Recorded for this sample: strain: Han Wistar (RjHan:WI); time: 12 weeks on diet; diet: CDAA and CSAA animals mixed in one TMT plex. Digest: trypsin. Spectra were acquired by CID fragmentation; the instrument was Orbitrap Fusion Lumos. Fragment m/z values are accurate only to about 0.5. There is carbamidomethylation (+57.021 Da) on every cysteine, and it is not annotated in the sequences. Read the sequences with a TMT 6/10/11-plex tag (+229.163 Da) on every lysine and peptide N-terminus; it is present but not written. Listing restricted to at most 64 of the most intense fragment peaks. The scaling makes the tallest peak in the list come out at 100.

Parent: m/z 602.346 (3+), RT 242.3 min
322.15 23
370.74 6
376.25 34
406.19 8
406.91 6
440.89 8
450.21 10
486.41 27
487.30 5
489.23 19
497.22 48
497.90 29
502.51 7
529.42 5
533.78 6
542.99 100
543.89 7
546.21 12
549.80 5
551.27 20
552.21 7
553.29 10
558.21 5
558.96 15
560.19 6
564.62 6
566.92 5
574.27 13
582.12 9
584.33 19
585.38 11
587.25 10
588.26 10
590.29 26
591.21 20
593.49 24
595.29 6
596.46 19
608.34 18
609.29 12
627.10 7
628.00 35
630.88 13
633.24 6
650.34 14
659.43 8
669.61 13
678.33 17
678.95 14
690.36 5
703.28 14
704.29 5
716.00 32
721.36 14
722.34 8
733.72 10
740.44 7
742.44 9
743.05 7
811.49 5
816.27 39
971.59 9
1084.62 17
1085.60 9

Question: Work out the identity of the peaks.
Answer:
542.99	b8++
816.27	b13++
628.00	b10++
497.90	y8++
486.41	b7++
322.15	y2
551.27	y4
596.46	parent-H2O+++
608.34	y5
1084.62	b8
678.33	b11++
721.36	y6
669.61	b11-H2O++
450.21	y3
971.59	b7
1085.60	b8 iso1
742.44	b12++
722.34	y6 iso1
552.21	y4 iso1
740.44	b5
811.49	b6

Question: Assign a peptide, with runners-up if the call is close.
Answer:
1) VGQLLACLIGTQFR, probability 99%

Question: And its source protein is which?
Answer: Myeloperoxidase (Mpo, A0A0G2K1A2), residues 632 to 645.

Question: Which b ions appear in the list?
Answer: b5, b6, b7, b8, b10, b11, b12 and b13.